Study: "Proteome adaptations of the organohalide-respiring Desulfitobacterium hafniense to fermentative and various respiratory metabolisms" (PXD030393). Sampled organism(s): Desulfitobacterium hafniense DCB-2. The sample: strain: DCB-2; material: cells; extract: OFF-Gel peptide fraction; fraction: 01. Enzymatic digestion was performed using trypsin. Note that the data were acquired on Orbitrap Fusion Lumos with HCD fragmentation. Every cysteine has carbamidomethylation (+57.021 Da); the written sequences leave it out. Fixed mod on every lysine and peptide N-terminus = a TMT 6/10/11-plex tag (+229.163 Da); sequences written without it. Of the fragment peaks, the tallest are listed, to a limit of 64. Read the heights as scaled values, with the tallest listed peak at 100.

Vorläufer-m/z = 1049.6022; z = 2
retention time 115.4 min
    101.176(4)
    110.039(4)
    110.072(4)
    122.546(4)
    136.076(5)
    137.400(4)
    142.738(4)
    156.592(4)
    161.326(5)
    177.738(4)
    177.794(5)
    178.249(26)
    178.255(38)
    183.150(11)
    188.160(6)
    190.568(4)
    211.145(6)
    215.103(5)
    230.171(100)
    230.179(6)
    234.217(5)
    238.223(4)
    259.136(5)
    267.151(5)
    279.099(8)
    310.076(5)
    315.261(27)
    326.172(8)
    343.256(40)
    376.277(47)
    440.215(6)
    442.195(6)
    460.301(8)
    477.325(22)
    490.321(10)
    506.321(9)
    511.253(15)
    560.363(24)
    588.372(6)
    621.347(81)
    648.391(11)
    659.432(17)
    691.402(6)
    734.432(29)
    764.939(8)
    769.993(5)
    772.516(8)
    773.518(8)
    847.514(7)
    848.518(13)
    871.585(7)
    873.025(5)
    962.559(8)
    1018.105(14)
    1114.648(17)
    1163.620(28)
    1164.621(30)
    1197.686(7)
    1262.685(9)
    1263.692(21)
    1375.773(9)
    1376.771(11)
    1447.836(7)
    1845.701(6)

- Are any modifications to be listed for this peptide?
  Yes, it bears oxidation on M12.

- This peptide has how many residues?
  It contains 14 residues.

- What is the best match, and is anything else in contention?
  IYDLLNSDVIVM[Oxidation]TK (99%)

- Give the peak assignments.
  * 136.08 = imm. Y
* 230.17 = whole tag
* 315.26 = a1
* 343.26 = b1
* 376.28 = y1
* 460.30 = y2-NH3
* 477.33 = y2
* 506.32 = b2
* 560.36 = y3-CH4SO
* 621.35 = b3
* 659.43 = y4-CH4SO
* 734.43 = b4
* 772.52 = y5-CH4SO
* 847.51 = b5
* 871.59 = y6-CH4SO
* 1163.62 = b8
* 1164.62 = b8 13C
* 1262.69 = b9
* 1375.77 = b10
* 1376.77 = b10 13C

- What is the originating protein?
  Large ribosomal subunit protein uL4 (rplD, B8G1W7), residues 183 to 196.

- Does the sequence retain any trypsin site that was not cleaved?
  Zero.